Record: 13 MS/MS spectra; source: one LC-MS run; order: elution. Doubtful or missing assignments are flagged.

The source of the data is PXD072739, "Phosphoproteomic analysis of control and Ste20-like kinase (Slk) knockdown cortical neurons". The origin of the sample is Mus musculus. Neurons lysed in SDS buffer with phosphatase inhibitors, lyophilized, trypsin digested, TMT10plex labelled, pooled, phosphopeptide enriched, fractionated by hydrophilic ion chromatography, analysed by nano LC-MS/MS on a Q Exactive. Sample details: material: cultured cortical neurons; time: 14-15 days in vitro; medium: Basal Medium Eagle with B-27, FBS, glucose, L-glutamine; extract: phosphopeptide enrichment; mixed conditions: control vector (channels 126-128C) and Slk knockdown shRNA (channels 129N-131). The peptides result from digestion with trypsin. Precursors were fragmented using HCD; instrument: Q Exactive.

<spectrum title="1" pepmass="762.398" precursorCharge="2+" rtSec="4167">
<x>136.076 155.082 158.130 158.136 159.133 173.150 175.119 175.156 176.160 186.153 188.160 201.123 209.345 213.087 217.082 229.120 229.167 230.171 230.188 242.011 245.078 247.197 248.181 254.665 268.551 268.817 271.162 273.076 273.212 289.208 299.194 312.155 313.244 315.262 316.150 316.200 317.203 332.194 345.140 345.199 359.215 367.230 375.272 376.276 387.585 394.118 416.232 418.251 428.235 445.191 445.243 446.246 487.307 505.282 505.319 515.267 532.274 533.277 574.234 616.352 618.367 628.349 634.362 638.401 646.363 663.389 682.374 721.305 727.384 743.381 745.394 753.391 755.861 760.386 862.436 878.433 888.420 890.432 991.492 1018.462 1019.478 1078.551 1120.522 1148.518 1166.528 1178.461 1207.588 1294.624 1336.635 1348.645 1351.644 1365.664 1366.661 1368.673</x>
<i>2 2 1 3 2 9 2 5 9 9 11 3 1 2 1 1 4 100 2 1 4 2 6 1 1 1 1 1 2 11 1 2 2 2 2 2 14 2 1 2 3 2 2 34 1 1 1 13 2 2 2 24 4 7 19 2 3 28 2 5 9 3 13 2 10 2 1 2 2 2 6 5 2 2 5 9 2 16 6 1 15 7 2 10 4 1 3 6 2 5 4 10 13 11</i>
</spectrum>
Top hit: (tmt)-SESLDEEEK(tmt)
P(correct): 99%
Backbone bonds with an ion: 7 of 8 | Protein: cAMP-regulated phosphoprotein 21 (Arpp21, Q9DCB4) | Location: 30-38
Peaks accounted for:
230.17: cleaved tag
376.28: y1
533.28: b3
446.25: b2
505.32: y2
890.43: b6
1019.48: b7
317.20: b1
634.36: y3
418.25: a2
289.21: a1
1148.52: b8
646.36: b4
878.43: y5
618.37: a4
505.28: a3
1078.55: y7
745.39: y4-H2O
616.35: y3-H2O
862.44: a6
753.39: precursor-H2O 2+
487.31: y2-H2O
245.08: internal DE
201.12: internal SL
628.35: b4-H2O
1207.59: y8
1120.52: a8
743.38: b5-H2O
515.27: b3-H2O
316.15: internal SLD
428.24: b2-H2O
445.19: internal ESLD
217.08: internal ES
229.12: internal LD

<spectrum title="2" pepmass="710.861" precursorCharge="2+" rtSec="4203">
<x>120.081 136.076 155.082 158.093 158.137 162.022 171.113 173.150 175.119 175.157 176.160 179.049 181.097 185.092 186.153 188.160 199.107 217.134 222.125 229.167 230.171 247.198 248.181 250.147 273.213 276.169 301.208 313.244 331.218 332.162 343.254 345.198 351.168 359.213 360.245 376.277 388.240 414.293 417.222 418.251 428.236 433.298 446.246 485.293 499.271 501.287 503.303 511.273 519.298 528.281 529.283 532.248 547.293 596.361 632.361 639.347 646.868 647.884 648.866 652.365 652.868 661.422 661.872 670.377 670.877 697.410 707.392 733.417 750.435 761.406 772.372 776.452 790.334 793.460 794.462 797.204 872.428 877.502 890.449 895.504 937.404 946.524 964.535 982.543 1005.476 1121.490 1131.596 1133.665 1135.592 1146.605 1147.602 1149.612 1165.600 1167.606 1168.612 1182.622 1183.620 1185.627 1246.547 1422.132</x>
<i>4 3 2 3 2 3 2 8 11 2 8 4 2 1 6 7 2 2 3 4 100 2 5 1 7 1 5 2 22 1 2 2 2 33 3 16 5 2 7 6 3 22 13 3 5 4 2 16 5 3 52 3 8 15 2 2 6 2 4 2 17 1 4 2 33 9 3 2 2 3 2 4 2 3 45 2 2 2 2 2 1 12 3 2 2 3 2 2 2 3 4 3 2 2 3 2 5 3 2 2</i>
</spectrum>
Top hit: (tmt)-EST(ph)PTYGK(tmt)
P(correct): 95%
Backbone bonds with an ion: 7 of 7 | Protein: Connector enhancer of kinase suppressor of ras 2 (Cnksr2, Q80YA9) | Location: 429-436
Peaks accounted for:
230.17: cleaved tag
529.28: b3-H3PO4
794.46: y5
359.21: b1
331.22: a1
433.30: y2
376.28: y1
596.36: y3
446.25: b2
697.41: y4
418.25: a2
776.45: y5-H2O
661.87: precursor-H3PO4 2+
964.54: y7-H3PO4
136.08: imm Y
428.24: b2-H2O
877.50: y6-H3PO4
890.45: b6-H3PO4

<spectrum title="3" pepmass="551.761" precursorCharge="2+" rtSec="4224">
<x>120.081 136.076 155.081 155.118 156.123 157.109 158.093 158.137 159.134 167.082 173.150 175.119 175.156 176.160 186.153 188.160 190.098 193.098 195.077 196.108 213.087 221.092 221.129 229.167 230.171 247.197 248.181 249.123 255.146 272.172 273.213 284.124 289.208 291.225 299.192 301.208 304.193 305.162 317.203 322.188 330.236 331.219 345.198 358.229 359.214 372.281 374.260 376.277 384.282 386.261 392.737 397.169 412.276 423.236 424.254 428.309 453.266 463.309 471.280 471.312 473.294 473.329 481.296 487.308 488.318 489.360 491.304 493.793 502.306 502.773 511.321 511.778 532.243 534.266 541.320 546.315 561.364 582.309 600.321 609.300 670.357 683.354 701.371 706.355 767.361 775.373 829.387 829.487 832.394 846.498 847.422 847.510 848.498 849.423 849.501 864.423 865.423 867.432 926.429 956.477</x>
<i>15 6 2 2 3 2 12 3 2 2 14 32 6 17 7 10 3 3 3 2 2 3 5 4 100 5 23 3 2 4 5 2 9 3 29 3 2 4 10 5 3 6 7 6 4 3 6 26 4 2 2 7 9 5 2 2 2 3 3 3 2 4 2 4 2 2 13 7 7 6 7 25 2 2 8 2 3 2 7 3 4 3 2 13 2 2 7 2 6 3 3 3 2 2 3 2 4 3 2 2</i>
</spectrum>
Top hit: (tmt)-S(ph)PGETFR
P(correct): 99%
Backbone bonds with an ion: 5 of 6 | Protein: Trafficking protein particle complex subunit 14 (Trappc14, Q3UTZ3) | Location: 197-203
Peaks accounted for:
230.17: cleaved tag
175.12: y1
120.08: imm F
706.36: y6
158.09: y1-NH3
397.17: b1
502.77: precursor-H3PO4 2+
423.24: y3
322.19: y2
305.16: y2-NH3
609.30: y5
683.35: b5-H3PO4
534.27: y4-H2O
157.11: y1-H2O
453.27: b3-H3PO4
582.31: b4-H3PO4

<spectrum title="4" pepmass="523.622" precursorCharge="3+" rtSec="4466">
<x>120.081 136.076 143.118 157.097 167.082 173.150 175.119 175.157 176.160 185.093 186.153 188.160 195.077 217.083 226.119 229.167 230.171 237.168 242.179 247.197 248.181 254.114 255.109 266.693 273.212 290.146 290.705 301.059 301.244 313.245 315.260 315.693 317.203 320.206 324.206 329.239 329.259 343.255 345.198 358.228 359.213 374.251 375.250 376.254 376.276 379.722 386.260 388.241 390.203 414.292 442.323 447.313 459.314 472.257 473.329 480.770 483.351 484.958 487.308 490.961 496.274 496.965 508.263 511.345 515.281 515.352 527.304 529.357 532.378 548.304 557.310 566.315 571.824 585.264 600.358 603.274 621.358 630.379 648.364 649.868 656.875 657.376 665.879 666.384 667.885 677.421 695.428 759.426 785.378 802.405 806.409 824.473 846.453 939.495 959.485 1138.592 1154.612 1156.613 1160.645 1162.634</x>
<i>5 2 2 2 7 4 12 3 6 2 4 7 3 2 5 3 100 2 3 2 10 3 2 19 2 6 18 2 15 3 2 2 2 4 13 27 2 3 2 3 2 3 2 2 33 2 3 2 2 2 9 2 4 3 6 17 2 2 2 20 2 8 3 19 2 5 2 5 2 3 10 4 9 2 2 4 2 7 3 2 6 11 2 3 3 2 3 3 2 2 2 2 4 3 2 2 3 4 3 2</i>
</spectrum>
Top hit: (tmt)-VIS(ph)PSEDRK(tmt)
P(correct): 98%
Backbone bonds with an ion: 6 of 8 | Protein: Protein kinase C alpha type (Prkca, P20444) | Location: 317-325
Peaks accounted for:
230.17: cleaved tag
376.28: y1
329.24: b1
490.96: precursor-H3PO4 3+
266.69: y2 2+
511.35: b3-H3PO4
480.77: y6 2+
301.24: a1
324.21: y3 2+
442.32: b2
571.82: y8-H3PO4 2+
630.38: y3-NH3
515.35: y2-NH3
846.45: y5-NH3
472.26: y6-NH3 2+
695.43: b5-H3PO4
548.30: b8-H3PO4 2+
759.43: y4-NH3
939.50: b7-H3PO4
379.72: y4-H2O 2+
585.26: internal PSEDR
824.47: b6-H3PO4
532.38: y2
515.28: y7-H3PO4 2+
315.69: y3-NH3 2+

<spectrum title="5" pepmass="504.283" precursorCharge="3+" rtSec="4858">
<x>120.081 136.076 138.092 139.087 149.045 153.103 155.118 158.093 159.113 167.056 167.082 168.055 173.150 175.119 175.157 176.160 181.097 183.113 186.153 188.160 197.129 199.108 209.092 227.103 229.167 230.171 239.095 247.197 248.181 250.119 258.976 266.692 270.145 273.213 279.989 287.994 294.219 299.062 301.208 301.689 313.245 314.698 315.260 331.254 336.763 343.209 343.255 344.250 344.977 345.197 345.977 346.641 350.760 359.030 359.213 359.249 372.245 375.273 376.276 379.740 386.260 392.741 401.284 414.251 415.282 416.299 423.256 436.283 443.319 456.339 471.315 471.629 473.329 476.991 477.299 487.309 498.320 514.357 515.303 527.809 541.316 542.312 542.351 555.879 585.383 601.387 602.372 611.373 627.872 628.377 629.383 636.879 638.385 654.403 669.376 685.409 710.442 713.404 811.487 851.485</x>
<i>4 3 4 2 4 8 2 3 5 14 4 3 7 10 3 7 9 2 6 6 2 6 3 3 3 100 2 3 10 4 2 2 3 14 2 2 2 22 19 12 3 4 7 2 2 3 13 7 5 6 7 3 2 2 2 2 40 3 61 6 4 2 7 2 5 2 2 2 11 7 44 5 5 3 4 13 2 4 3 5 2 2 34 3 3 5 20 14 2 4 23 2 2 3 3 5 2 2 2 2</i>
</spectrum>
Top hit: (tmt)-AAVASVT(ph)PEK(tmt)
P(correct): 99%
Backbone bonds with an ion: 7 of 9 | Protein: Rho guanine nucleotide exchange factor 2 (Arhgef2, Q60875) | Location: 789-798
Peaks accounted for:
230.17: cleaved tag
376.28: y1
471.32: b3
372.25: b2
542.35: b4
629.38: b5
602.37: y3
301.21: b1
273.21: a1
611.37: b5-H2O
487.31: y2-H2O
301.69: y3 2+
443.32: a3
344.25: a2
199.11: internal PE-CO
601.39: a5
685.41: y4-H3PO4
514.36: a4
227.10: internal PE
209.09: internal PE-H2O
343.21: y4-H3PO4 2+
359.25: y1-NH3
811.49: b7-H3PO4
710.44: b6-H2O
392.74: y5-H3PO4 2+

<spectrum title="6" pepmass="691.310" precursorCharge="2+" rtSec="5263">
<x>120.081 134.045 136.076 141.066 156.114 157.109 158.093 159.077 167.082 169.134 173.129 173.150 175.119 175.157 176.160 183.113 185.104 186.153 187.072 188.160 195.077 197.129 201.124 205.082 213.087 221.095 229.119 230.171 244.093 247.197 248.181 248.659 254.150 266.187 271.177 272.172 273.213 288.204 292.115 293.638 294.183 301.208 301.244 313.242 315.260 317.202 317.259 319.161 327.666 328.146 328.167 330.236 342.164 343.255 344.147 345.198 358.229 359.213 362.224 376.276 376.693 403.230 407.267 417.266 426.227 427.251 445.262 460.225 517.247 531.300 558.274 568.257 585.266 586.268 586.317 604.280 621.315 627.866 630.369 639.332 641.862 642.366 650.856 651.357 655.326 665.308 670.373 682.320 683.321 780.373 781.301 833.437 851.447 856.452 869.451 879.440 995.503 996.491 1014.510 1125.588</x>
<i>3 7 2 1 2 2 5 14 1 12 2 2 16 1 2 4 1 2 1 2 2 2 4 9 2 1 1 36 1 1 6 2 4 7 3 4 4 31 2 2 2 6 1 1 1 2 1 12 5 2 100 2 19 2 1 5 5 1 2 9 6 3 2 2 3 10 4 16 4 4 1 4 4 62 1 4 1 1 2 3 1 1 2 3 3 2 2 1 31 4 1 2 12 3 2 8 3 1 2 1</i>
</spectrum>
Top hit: (tmt)-DDGS(ph)PPVLSAD
P(correct): 99%
Backbone bonds with an ion: 7 of 10 | Protein: Serine/threonine-protein kinase RIO3 (Riok3, Q9DBU3) | Location: 509-519
Peaks accounted for:
586.27: b4-H3PO4
230.17: cleaved tag
683.32: b5-H3PO4
460.23: b2
205.08: y2
879.44: b7-H3PO4
134.05: y1
345.20: b1
780.37: b6-H3PO4
517.25: b3
292.12: y3
317.20: a1
294.18: internal PPV
407.27: internal PPVL
187.07: y2-H2O
781.30: b5

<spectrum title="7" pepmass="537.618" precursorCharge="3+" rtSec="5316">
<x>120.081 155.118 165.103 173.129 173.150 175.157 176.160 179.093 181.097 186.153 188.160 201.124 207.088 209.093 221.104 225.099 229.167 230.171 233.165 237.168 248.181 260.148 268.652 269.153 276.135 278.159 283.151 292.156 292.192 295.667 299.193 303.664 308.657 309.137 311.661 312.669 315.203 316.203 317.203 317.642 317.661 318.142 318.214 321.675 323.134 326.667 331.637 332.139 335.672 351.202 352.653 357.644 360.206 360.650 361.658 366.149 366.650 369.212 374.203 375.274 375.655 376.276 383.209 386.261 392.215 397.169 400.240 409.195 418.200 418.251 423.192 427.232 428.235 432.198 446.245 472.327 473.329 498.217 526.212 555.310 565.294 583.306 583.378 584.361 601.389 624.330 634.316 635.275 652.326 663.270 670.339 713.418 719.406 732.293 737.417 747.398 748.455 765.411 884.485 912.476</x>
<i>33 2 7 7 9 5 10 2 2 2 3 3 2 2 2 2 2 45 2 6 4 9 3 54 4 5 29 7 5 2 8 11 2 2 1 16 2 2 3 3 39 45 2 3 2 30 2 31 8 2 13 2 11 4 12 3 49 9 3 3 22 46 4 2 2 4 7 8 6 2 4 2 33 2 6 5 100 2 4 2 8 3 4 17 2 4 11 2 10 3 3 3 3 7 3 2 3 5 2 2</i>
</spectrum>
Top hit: (tmt)-S(ph)EHSLFQPK(tmt)
P(correct): 98%
Backbone bonds with an ion: 8 of 8 | Protein: Neuron navigator 1 (Nav1, Q8CH77) | Location: 145-153
Peaks accounted for:
473.33: y2
366.65: b4-H2O 2+
376.28: y1
230.17: cleaved tag
120.08: imm F
428.24: b2-H3PO4
332.14: b3 2+
326.67: b4-H3PO4 2+
283.15: b3-H3PO4 2+
375.66: b4 2+
584.36: y3-NH3
652.33: b4-H3PO4
565.29: b3-H3PO4
173.13: internal SL-CO
732.29: b4-H2O
237.17: y2 2+
765.41: b5-H3PO4
397.17: b1
423.19: b5-H2O 2+
383.21: b5-H3PO4 2+
583.38: y3-H2O
526.21: b2
276.14: internal FQ
663.27: b3
201.12: internal SL
748.46: y4
323.13: b3-H2O 2+
498.22: a2
207.09: internal HS-H2O
601.39: y3
912.48: b6-H3PO4
635.28: a3
225.10: internal HS
432.20: b5 2+

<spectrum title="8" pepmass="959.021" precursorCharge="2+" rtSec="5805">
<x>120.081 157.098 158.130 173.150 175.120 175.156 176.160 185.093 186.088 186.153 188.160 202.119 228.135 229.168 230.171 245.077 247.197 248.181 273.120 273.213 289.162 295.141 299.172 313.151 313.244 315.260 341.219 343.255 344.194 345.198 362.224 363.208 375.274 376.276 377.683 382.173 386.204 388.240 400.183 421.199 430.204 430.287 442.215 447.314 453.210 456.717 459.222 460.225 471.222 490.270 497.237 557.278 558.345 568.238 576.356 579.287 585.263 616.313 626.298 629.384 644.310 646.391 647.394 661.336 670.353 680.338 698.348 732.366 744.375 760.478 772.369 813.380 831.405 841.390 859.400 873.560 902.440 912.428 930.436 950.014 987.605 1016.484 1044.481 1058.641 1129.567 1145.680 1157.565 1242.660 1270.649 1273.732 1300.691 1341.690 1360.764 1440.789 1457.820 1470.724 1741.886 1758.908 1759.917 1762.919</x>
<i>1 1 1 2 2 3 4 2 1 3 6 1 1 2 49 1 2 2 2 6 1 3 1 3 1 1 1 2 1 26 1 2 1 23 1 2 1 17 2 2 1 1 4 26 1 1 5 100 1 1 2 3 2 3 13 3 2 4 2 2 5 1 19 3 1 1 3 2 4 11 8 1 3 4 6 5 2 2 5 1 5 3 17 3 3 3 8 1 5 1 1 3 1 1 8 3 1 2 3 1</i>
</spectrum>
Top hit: (tmt)-DDPSQSANLLAEAK(tmt)
P(correct): 99%
Backbone bonds with an ion: 13 of 13 | Protein: Immunoglobulin G-binding protein A (spa, P38507)
Peaks accounted for:
460.23: b2
230.17: cleaved tag
447.31: y2
345.20: b1
376.28: y1
647.39: y4
1044.48: b8
576.36: y3
760.48: y5
772.37: b5
1157.57: b9
1457.82: y12
859.40: b6
930.44: b7
644.31: b4
1270.65: b10
873.56: y6
987.61: y7
744.38: a5
442.22: b2-H2O
841.39: b6-H2O
616.31: a4
1129.57: a9
1145.68: y9
313.15: internal PSQ
1016.48: a8
831.41: a6
557.28: b3
295.14: internal PSQ-H2O
1341.69: b11
1470.72: b12
1058.64: y8
558.35: y3-H2O
585.26: internal PSQSAN
902.44: a7
912.43: b7-H2O
273.12: internal SAN
185.09: internal PS
400.18: internal PSQS
626.30: b4-H2O
629.38: y4-H2O
386.20: internal SANL
471.22: internal PSQSA
157.10: internal PS-CO
228.14: internal NL
950.01: precursor-H2O 2+
1440.79: y12-NH3
186.09: internal AN
341.22: internal NLL
1242.66: a10
299.17: internal ANL
430.29: y2-NH3
1273.73: y10
1360.76: y11

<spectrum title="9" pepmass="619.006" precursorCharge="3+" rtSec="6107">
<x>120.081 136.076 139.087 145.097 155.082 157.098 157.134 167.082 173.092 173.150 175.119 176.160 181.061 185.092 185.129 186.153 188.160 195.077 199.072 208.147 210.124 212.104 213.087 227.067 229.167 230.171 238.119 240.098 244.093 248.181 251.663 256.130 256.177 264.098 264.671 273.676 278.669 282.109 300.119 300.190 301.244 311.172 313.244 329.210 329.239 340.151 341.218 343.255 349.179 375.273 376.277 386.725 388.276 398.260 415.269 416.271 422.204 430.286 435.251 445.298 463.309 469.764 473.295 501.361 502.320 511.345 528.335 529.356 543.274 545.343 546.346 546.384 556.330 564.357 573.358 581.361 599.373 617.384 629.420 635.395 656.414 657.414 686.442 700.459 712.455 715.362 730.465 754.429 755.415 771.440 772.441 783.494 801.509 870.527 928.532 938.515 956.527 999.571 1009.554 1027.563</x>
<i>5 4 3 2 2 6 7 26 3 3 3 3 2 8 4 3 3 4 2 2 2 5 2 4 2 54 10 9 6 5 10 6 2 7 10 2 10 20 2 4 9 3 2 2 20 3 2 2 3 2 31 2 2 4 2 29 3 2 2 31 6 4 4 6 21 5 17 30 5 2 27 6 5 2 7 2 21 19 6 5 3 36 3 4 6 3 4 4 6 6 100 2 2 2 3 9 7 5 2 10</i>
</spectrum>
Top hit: (tmt)-VSLQDPSALATS(ph)K(tmt)
P(correct): 90%
Not ruled out: (tmt)-VSLQDPSALAT(ph)SK(tmt) 10%
Backbone bonds with an ion: 10 of 12 | Protein: Microtubule-associated protein 2 (Map2, P20357) | Location: 350-362
Peaks accounted for for the leading candidate:
772.44: b5
230.17: cleaved tag
657.41: b4
376.28: y1
445.30: y2-H3PO4
529.36: b3
416.27: b2
546.35: y3-H3PO4
167.08: internal PS-H2O
329.24: b1
282.11: internal DPS-H2O
617.38: y4-H3PO4
238.12: internal PSA-H2O
1027.56: b8
938.52: b7-H2O
301.24: a1
185.09: internal PS
956.53: b7
157.13: internal AL-CO
629.42: a4
501.36: a3
157.10: internal PS-CO
755.42: b5-NH3
256.13: internal PSA
244.09: internal QD
999.57: a8
511.35: b3-H2O
543.27: y2
185.13: internal AL
398.26: b2-H2O
730.47: y5-H3PO4
754.43: b5-H2O
715.36: y4
928.53: a7
173.09: internal AT
349.18: y4-H2O 2+
145.10: internal AT-CO
1009.55: b8-H2O
213.09: internal DP
155.08: internal AT-H2O
273.68: y3-H3PO4 2+
300.12: internal DPS
388.28: a2
801.51: y6-H3PO4

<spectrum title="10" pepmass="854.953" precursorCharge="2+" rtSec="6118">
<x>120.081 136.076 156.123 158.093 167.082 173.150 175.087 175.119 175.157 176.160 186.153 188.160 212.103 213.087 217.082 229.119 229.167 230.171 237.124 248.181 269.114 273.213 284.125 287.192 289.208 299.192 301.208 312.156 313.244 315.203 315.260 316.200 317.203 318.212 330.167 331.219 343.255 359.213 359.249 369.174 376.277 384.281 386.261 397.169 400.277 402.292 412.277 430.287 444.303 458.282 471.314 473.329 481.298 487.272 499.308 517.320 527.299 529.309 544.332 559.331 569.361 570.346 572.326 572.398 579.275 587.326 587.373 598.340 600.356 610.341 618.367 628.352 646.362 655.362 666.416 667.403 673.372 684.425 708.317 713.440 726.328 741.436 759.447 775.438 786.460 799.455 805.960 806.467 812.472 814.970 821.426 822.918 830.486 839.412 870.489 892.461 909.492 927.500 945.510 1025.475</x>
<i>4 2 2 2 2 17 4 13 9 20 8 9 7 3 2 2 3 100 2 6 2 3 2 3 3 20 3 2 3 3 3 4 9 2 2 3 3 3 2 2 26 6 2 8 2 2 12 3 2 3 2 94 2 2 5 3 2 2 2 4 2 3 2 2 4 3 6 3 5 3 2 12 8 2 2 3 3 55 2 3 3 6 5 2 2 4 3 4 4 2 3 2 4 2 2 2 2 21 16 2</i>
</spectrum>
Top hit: (tmt)-S(ph)LSELADPNPK(tmt)
P(correct): 80%
Not ruled out: (tmt)-SLS(ph)ELADPNPK(tmt) 20%
Protein: PH and SEC7 domain-containing protein 1 (Psd, Q5DTT2) | Location: 720-730
Peaks accounted for for the leading candidate:
230.17: cleaved tag
473.33: y2
684.43: y4
376.28: y1
927.50: b7-H3PO4
628.35: b4-H3PO4
412.28: b2-H3PO4
397.17: b1
212.10: internal PN
741.44: b5-H3PO4
587.37: y3
499.31: b3-H3PO4
806.47: precursor-H3PO4 2+ isotope
579.28: b3-H2O
812.47: b6-H3PO4
799.46: y5
213.09: internal DP
805.96: precursor-H3PO4 2+
726.33: b4
667.40: y4-NH3
570.35: y3-NH3
217.08: internal SE
870.49: y6
666.42: y4-H2O
708.32: b4-H2O
284.13: internal ADP
1025.48: b7
330.17: internal LSE
839.41: b5
369.17: a1
569.36: y3-H2O
312.16: internal LSE-H2O
359.25: y1-NH3

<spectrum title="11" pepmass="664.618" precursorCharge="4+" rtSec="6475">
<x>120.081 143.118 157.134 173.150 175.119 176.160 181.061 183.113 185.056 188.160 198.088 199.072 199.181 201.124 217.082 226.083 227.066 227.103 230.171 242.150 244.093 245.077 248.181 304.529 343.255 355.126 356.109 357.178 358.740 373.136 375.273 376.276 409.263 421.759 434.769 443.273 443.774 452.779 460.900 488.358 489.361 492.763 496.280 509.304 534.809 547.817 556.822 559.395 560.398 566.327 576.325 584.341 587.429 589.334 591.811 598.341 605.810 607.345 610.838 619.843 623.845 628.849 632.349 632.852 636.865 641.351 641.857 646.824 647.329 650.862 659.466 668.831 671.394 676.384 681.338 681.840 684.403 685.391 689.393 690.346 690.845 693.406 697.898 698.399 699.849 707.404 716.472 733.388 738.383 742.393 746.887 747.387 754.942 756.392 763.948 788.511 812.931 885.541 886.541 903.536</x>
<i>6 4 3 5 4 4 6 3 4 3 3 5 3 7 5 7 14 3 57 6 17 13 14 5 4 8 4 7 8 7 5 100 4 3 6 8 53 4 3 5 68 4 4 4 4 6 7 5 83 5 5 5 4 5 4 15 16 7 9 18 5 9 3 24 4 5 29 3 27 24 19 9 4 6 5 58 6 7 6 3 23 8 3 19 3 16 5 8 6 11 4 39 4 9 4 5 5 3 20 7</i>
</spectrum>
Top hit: (tmt)-K(tmt)ETS(ph)PETSLIQDEVALK(tmt)
P(correct): 95%
Backbone bonds with an ion: 14 of 16 | Protein: Microtubule-associated protein 2 (Map2, P20357) | Location: 1158-1174
Peaks accounted for:
376.28: y1
560.40: y3
489.36: y2
230.17: cleaved tag
443.77: b4-H3PO4 2+
747.39: b9-H2O 2+
647.33: b7-H2O 2+
650.86: b8-H3PO4 2+
690.85: b8-H2O 2+
886.54: b4-H3PO4
659.47: y4
244.09: internal QD
707.40: b9-H3PO4 2+
605.81: b6 2+
227.07: internal DE-H2O
245.08: internal DE
756.39: b9 2+
358.74: b2 2+
355.13: internal QDE-H2O
903.54: y6
373.14: internal QDE
607.35: b7-H3PO4 2+
556.82: b6-H3PO4 2+
357.18: internal IQD
201.12: internal SL
242.15: internal IQ
812.93: b10 2+
217.08: internal DE-CO
641.35: internal PETSLI
788.51: y5
716.47: b2
763.95: b10-H3PO4 2+
492.76: b4 2+
587.43: b1
409.26: b3 2+
183.11: internal SL-H2O
699.85: b8 2+
227.10: internal PE

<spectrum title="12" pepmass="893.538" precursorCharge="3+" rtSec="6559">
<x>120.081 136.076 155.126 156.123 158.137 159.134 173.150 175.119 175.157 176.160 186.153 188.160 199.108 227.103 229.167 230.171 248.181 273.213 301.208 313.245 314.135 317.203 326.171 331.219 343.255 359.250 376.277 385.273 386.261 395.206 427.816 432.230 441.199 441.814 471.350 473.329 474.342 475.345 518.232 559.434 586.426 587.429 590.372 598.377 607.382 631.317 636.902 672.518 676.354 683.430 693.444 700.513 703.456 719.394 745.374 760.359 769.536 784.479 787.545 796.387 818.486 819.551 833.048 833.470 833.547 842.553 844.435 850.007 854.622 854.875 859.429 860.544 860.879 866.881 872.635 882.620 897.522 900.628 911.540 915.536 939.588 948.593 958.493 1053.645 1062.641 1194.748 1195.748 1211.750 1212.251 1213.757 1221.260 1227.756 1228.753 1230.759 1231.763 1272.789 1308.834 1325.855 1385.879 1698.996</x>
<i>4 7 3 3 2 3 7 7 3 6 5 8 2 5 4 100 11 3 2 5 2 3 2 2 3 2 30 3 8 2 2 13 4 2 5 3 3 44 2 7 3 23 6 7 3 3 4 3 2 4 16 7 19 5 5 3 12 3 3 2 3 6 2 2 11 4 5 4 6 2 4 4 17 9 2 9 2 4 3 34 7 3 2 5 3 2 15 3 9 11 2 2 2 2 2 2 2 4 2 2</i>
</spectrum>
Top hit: (tmt)-K(tmt)LS(ph)LPTDLK(tmt)PDLDVK(tmt)
P(correct): 98%
Backbone bonds with an ion: 11 of 14 | Protein: Syntaxin-binding protein 5 (Stxbp5, Q8K400) | Location: 758-772
Peaks accounted for:
230.17: cleaved tag
475.35: y2
915.54: y6
376.28: y1
587.43: b1
703.46: y4
860.88: precursor-H3PO4 3+
693.44: y8 2+
1195.75: b7-H3PO4
769.54: b3-H3PO4
833.55: b9-H3PO4 2+
882.62: b4-H3PO4
700.51: b2
598.38: b7-H3PO4 2+
939.59: b11-H3PO4 2+
559.43: a1
590.37: y3
471.35: internal LK(tmt)
1053.65: b13-H3PO4 2+
636.90: y7 2+
850.01: y11 2+
683.43: internal DLK(tmt)P
441.20: internal PDLD
672.52: a2
784.48: internal PTDLK(tmt)
818.49: y5
385.27: b3-H3PO4 2+
441.81: b4-H3PO4 2+
199.11: internal PT
1699.00: y11
897.52: y6-H2O
326.17: internal PDL
1385.88: y8
1308.83: b8-H3PO4
359.25: y1-NH3
1272.79: y7
314.14: internal PTD

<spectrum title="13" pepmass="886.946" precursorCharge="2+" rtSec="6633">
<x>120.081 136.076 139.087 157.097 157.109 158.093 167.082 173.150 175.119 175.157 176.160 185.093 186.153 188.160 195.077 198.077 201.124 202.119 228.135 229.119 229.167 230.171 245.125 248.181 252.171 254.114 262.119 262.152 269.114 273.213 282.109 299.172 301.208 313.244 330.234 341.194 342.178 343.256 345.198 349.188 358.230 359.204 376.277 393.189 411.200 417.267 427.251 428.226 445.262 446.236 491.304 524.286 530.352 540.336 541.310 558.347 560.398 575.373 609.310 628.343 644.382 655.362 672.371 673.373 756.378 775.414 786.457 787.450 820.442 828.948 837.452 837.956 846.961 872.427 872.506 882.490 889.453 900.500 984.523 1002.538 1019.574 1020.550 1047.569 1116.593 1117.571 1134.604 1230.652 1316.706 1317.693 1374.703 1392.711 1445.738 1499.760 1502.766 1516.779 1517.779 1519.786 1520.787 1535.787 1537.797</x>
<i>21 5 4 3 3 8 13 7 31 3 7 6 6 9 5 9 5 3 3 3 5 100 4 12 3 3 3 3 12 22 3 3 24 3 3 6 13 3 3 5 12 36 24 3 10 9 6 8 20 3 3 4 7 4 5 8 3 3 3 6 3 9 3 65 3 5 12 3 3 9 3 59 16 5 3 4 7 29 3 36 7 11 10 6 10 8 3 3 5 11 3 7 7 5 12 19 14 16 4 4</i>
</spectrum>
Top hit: (tmt)-AGSLDLNFSLS(ph)PSR
P(correct): 98%
Backbone bonds with an ion: 12 of 13 | Protein: E3 ubiquitin-protein ligase SH3RF3 (Sh3rf3, Q8C120) | Location: 790-803
Peaks accounted for:
230.17: cleaved tag
673.37: b5
837.96: precursor-H3PO4 2+
1002.54: y9-H3PO4
359.20: y3
175.12: y1
900.50: b7
301.21: b1
273.21: a1
120.08: imm F
445.26: b3
167.08: internal PS-H2O
342.18: y3-NH3
358.23: b2
786.46: b6
1374.70: y13-H3PO4
1047.57: b8
1117.57: b9-NH3
417.27: a3
655.36: b5-H2O
158.09: y1-NH3
1134.60: b9
558.35: b4
428.23: y4-H3PO4
530.35: a4
889.45: y8-H3PO4
1019.57: a8
1116.59: b9-H2O
427.25: b3-H2O
628.34: y6-H3PO4
185.09: internal PS
341.19: y3-H2O
541.31: y5-H3PO4
1317.69: y12-H3PO4
775.41: y7-H3PO4
201.12: internal SL
882.49: b7-H2O
540.34: b4-H2O
245.13: y2-NH3
330.23: a2
1230.65: b10-NH3
229.12: internal LD
872.51: a7
157.10: internal PS-CO
1316.71: b11-H3PO4
262.15: y2
228.14: internal LN
262.12: internal NF
157.11: y1-H2O